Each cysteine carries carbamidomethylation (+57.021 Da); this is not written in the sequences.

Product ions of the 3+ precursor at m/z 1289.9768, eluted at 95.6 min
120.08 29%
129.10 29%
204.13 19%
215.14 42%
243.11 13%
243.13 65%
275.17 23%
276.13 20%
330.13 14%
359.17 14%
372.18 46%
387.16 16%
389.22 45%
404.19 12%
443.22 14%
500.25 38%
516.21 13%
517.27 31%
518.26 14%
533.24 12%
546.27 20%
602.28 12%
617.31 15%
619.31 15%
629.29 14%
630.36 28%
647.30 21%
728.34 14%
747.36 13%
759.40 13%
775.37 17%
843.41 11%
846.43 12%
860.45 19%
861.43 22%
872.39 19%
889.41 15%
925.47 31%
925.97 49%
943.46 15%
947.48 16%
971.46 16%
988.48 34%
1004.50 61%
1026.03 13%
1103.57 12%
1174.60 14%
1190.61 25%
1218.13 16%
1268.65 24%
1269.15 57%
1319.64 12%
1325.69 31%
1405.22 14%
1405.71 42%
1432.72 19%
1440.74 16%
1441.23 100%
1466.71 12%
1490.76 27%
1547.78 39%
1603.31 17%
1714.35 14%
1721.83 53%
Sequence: LEEAGFQNVACITSGLQTVKPGTFESVGSTELQNAGK
ID confidence: firm
Mods: only the fixed ones; Share of listed intensity explained: 73%; Bonds covered: 26 of 36; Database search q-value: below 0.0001; Source protein: Rhodanese-like domain-containing protein 9 (KIW84_032379, A0A9D5AYL7); Residues: 156-192
Peaks accounted for: 120.08 F immonium, 129.10 y1-18, 204.13 y2, 215.14 a2, 243.11 int(QN), 243.13 b2, 275.17 y3, 276.13 int(FQ), 330.13 int(EEA), 372.18 b3, 389.22 y4, 404.19 int(AGFQ), 443.22 b4, 500.25 y5-17, 517.27 y5, 619.31 a6, 629.29 b6-18, 630.36 y6, 647.30 b6, 759.40 y7, 775.37 b7, 860.45 y8, 861.43 y17^2+, 872.39 b8-17, 889.41 b8, 925.47 y18^2+, 925.97 y18^2+ 13C, 947.48 y9, 971.46 b9-17, 988.48 b9, 1004.50 y10, 1103.57 y11, 1174.60 y23^2+, 1190.61 y12, 1218.13 y24^2+, 1268.65 y25^2+, 1269.15 y25^2+ 13C, 1319.64 y13, 1405.22 y27^2+, 1405.71 y27^2+ 13C, 1432.72 b27^2+, 1440.74 y28^2+, 1466.71 y14, 1721.83 y17

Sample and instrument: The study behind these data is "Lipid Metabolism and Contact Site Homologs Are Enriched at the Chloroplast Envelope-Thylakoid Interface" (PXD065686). The sample derives from Lathyrus oleraceus. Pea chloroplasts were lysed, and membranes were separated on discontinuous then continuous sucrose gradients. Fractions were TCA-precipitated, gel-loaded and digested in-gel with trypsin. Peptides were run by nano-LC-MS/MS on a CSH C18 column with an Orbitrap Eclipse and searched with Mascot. Conditions of this sample: material: chloroplast membrane fraction; extract: sucrose gradient membrane fraction, in-gel tryptic digest. Protein digestion was performed with trypsin. Spectra from Orbitrap Eclipse.